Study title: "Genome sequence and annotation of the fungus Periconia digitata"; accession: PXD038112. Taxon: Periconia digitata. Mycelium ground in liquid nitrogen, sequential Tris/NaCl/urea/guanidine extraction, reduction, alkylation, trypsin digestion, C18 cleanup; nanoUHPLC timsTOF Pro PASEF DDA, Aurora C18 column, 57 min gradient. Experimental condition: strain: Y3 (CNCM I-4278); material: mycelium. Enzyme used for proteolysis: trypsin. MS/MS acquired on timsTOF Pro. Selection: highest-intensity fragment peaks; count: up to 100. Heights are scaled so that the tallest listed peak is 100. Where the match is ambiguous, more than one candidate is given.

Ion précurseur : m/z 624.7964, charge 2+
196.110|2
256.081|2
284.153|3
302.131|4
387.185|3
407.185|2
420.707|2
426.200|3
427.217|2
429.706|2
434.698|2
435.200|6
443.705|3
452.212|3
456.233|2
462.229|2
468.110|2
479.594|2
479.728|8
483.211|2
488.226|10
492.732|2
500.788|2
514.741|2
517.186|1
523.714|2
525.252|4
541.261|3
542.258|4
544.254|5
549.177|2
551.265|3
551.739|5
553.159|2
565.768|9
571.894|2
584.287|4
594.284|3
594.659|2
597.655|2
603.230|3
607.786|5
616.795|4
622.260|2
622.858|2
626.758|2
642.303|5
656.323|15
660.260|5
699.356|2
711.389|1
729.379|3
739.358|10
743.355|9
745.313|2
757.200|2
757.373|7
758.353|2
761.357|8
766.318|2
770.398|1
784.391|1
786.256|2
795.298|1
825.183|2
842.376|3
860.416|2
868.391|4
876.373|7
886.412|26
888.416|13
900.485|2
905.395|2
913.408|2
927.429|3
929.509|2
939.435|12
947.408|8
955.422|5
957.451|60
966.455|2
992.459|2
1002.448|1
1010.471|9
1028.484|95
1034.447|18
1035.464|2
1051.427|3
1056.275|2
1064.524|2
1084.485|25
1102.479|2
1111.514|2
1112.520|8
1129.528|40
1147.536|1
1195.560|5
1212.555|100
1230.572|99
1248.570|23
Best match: KEETPATEAATT [99%]
Modified residues: none
Theoretical neutral mass: 1247.5881 Da
Bond coverage: 8 of 11
Observed mass: 1247.578 Da
Stretches of unproven order: K1-E3, P5-A6
Fragment matches:
761.357: y8
387.185: b3
488.226: b4
656.323: b6
757.373: b7
886.412: b8
443.705: b8^2
957.451: b9
1028.484: b10
514.741: b10^2
1129.528: b11
743.355: y8-18
1102.479: y11-18
739.358: b7-18
868.391: b8-18
434.698: b8-18^2
435.200: b8-17^2
939.435: b9-18
1010.471: b10-18
1111.514: b11-18
1112.520: b11-17
302.131: int(ATE)
541.261: int(PATEAA)